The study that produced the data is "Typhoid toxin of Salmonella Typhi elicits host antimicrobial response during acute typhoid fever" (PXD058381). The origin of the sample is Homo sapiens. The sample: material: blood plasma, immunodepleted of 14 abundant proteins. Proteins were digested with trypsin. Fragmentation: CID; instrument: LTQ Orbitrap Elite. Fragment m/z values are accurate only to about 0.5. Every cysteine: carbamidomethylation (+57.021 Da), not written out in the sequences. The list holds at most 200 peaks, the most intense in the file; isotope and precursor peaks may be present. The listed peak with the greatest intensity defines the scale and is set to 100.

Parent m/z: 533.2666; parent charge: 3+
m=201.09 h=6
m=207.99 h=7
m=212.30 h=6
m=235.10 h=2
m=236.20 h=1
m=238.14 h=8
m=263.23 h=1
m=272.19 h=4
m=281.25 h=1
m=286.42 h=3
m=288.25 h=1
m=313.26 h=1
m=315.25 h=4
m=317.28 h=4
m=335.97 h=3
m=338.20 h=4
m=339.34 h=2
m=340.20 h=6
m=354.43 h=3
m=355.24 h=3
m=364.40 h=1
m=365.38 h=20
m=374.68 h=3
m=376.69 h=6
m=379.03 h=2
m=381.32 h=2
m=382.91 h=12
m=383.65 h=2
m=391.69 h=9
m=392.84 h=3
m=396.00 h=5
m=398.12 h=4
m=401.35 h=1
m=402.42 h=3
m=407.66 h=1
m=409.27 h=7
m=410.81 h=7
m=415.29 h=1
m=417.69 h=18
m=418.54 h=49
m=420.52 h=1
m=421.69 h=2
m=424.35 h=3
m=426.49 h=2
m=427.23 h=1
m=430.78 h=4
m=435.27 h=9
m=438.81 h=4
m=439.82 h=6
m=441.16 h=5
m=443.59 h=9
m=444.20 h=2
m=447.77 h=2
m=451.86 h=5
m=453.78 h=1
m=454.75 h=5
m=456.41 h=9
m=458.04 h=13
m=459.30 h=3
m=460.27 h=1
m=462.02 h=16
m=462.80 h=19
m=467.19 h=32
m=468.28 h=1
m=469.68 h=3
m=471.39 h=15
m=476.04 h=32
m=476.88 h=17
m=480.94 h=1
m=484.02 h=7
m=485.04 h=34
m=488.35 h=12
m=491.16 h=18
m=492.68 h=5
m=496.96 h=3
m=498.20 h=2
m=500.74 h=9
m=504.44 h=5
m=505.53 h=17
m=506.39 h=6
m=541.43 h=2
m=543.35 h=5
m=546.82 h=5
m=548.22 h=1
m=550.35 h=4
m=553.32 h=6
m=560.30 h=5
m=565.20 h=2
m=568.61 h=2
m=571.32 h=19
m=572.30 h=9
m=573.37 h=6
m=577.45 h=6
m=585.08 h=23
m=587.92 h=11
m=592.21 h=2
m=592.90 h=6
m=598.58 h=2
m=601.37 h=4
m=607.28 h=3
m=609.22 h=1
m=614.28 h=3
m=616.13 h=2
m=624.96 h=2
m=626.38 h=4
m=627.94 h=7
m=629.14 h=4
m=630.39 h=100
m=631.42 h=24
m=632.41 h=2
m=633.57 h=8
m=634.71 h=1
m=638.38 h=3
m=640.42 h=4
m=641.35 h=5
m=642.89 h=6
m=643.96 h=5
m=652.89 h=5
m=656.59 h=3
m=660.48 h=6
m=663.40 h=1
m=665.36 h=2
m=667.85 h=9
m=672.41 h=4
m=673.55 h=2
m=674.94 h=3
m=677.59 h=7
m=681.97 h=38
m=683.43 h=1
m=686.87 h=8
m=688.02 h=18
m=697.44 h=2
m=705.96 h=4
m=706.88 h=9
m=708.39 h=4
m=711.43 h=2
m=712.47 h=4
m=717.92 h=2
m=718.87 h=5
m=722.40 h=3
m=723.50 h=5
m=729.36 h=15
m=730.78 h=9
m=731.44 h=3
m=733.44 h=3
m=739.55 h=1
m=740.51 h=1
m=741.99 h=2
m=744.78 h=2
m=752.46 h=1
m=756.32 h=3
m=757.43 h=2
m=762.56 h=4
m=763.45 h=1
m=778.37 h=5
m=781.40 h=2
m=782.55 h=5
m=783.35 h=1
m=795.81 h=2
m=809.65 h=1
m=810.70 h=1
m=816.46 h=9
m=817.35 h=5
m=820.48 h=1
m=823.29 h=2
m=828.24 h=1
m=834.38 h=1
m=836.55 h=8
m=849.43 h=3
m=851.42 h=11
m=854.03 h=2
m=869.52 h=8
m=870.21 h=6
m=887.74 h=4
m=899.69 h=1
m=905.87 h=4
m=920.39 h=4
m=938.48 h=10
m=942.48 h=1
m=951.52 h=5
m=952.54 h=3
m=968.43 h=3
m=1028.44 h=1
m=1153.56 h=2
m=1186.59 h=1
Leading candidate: PKEDTPNSVWEPAK
How sure: 0.99
Next best: none in contention
Mods: none; Error: -0.3 ppm; Bond coverage: 8 of 13; Protein: Complement C1s subcomponent (C1S, P09871); Residues: 295-308; Species: Homo sapiens; Precursor neutral mass: 1596.778 Da; Cleavage: one end was not made by the enzyme; Order taken from the database: P1-K2, D4-T5, P6-N7, P12-K14
Assigned peaks: 315.25 = y3, 355.24 = b3, 365.38 = y6 2+, 382.91 = b7-H2O 2+, 391.69 = b7 2+, 435.27 = b8 2+, 444.20 = y4, 476.04 = b9-H2O 2+, 485.04 = b9 2+, 505.53 = y9-H2O 2+, 571.32 = b5, 572.30 = b5 iso1, 630.39 = y5, 631.42 = y5 iso1, 681.97 = b12-H2O 2+, 686.87 = y12 2+, 729.36 = y6, 782.55 = b7, 783.35 = b7 iso1, 816.46 = y7, 817.35 = y7 iso1, 851.42 = b8-H2O, 869.52 = b8, 968.43 = b9